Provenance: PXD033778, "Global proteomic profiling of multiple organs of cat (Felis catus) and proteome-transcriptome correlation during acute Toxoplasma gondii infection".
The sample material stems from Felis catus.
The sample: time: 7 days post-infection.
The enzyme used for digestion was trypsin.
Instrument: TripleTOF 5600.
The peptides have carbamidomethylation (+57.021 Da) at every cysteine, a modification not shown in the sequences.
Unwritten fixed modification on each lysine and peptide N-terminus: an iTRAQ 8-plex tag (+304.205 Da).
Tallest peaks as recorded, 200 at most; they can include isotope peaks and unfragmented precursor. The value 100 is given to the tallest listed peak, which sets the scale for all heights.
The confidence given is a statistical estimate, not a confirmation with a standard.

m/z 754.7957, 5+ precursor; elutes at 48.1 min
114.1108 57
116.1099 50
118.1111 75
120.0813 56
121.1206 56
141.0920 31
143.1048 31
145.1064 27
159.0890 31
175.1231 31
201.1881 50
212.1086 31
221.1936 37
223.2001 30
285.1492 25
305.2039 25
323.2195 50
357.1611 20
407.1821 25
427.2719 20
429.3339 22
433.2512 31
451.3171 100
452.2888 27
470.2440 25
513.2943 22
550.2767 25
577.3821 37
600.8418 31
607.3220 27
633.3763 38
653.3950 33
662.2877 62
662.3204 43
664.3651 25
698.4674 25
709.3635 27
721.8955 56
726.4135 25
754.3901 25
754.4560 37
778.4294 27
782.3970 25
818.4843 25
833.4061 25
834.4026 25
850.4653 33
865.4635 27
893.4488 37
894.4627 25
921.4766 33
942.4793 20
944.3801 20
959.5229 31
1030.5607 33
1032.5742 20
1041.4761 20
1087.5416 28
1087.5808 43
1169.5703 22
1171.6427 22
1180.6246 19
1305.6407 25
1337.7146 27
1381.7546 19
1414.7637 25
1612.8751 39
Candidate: FQEHLQLQNLGINPANIGFSTLTM[Oxidation]ESDK
How sure: very likely, 90%
Alternatives: none close
Modifications: oxidation on M24; Precursor mass error: -4.9 ppm; Bond coverage: 7 of 27; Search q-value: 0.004; Order not fixed by the main ion series: F1-L5, Q8-N9, I12-D27
Marked peaks: reporter (114.1108); reporter (116.1099); reporter (118.1111); reporter (121.1206); y_1 (451.3171); b_7(2+) (600.8418); b_9(2+) (721.8955); b_10(2+) (778.4294); b_5 (959.5229); b_6 (1087.5808); b_11 (1612.8751)